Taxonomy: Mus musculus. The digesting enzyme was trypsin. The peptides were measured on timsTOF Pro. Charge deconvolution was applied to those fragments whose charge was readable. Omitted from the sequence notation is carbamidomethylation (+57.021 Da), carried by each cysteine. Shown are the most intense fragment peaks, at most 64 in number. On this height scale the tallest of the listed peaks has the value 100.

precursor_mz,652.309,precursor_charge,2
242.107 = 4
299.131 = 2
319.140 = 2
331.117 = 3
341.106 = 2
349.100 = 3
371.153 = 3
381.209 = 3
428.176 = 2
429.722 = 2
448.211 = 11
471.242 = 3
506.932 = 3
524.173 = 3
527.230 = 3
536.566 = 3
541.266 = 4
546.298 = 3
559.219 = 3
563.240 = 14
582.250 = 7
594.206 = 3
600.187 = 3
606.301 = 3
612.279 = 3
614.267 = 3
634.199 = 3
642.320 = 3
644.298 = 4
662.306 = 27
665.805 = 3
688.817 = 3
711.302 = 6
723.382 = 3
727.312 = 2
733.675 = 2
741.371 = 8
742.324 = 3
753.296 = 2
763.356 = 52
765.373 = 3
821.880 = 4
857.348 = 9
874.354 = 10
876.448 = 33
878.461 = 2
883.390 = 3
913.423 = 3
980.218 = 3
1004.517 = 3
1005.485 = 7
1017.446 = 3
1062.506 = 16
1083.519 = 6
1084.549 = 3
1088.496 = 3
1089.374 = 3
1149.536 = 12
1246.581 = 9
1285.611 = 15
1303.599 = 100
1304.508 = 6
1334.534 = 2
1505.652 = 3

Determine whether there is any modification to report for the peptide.
The answer is no.

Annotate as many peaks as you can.
1303.599 [precursor] | 763.356 [y7] | 876.448 [y8] | 662.306 [y6] | 1062.506 [y10] | 563.240 [y5] | 1149.536 [y11] | 448.211 [y4] | 1246.581 [y12] | 741.371 [b8] | 1005.485 [y9] | 644.298 [y6-H2O] | 541.266 [b6] | 642.320 [b7] | 371.153 [int. PSGE] | 913.423 [b10] | 428.176 [b5] | 429.722 [y8-H2O^2] | 299.131 [b4]

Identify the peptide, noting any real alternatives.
{"GPSGELTVDGSER": 0.99}

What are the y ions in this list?
y4, y5, y6, y7, y8, y9, y10, y11 and y12.